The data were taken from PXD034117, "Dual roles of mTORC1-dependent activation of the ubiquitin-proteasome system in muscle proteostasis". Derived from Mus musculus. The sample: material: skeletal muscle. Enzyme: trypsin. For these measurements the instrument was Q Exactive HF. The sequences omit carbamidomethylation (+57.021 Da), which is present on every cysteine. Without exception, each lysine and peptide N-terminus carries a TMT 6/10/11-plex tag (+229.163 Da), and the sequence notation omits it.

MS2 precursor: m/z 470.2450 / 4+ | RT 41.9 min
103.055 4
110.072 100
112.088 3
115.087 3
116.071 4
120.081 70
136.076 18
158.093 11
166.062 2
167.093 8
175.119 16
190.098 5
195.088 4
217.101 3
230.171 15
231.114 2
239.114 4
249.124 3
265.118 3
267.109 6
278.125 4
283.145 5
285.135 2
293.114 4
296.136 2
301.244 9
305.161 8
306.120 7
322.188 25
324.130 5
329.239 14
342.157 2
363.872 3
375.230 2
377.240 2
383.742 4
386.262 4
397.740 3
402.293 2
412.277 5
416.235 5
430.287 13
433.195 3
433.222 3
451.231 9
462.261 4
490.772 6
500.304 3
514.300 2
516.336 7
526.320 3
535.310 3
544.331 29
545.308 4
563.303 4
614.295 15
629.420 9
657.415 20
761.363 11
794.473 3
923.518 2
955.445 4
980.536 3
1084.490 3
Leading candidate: VTNLHEGHFYEFR [high, 99%]
Formula: C84[13C]4H125N22[15N]O23; Theoretical neutral mass: 1876.9423 Da; Explained intensity: 86%; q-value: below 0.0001; From protein: Myomesin-3 (Myom3, A2ABU4); Position in protein: 763-775; Organism: Mus musculus; Residues the ladder does not order: none
Peak labels:
110.072 immonium H
112.088 immonium R-NH3
120.081 immonium F
136.076 immonium Y
158.093 y1-NH3
167.093 internal GH-CO
175.119 y1
195.088 internal GH
230.171 whole tag
239.114 internal HE-CO
265.118 internal YE-CO
267.109 internal HE
285.135 internal HF
293.114 internal YE
301.244 a1
305.161 y2-NH3
306.120 internal HEG-H2O
322.188 y2
324.130 internal HEG
329.239 b1
342.157 internal GHF
397.740 b5++
402.293 a2
412.277 b2-H2O
430.287 b2
433.222 y3-H2O
451.231 y3
462.261 b6++
490.772 b7++
516.336 a3
526.320 b3-H2O
544.331 b3
614.295 y4
629.420 a4
657.415 b4
761.363 y5
794.473 b5
923.518 b6
955.445 y7
980.536 b7
1084.490 y8